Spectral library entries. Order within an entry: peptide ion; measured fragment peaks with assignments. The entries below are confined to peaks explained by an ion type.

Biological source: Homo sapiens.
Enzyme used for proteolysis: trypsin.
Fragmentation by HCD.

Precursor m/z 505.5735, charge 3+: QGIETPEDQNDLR
```text
101.071 = 2190 <a1>
102.055 = 2559 <E immonium>
171.112 = 1172 <internal-GI>
175.118 = 5713 <y1>
186.087 = 1176 <b2>
199.107 = 1884 <internal-TP>
227.102 = 2737 <internal-PE>
282.144 = 1407 <b3-NH3>
288.202 = 10000 <y2>
299.170 = 1699 <b3>
342.127 = 2344 <internal-PED>
343.161 = 1981 <internal-NDL>
403.228 = 1631 <y3>
410.201 = 1339 <b4-H2O>
493.730 = 1860 <y8(2+)>
511.249 = 3254 <b5-H2O>
517.271 = 4097 <y4>
529.258 = 2786 <b5>
628.303 = 2747 <y5-NH3>
645.328 = 2991 <y5>
760.355 = 5176 <y6>
```
P(correct): 99%

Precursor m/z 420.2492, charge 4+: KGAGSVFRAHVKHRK
```text
110.072 = 3245 <H immonium>
120.081 = 720 <b3-H2O(2+)>
129.102 = 10000 <y1-H2O>
169.097 = 717 <b2-NH3>
220.640 = 572 <y3(2+)>
284.688 = 531 <y4(2+)>
334.221 = 576 <y5(2+)>
415.992 = 1113 <parent-NH3(4+)>
416.243 = 1150 <parent-NH3(4+) isotope>
440.274 = 2693 <y3>
455.598 = 544 <y11(3+)>
474.608 = 967 <y12(3+)>
474.940 = 1146 <y12(3+) isotope>
497.763 = 612 <b10-NH3(2+)>
498.291 = 765 <y13(3+)>
506.280 = 600 <b10(2+)>
517.297 = 1967 <y14(3+)>
568.368 = 1108 <y4>
589.855 = 967 <y9(2+)>
682.908 = 891 <y11(2+)>
702.906 = 860 <y12-NH3(2+)>
711.415 = 2974 <y12(2+)>
```
P(correct): 99%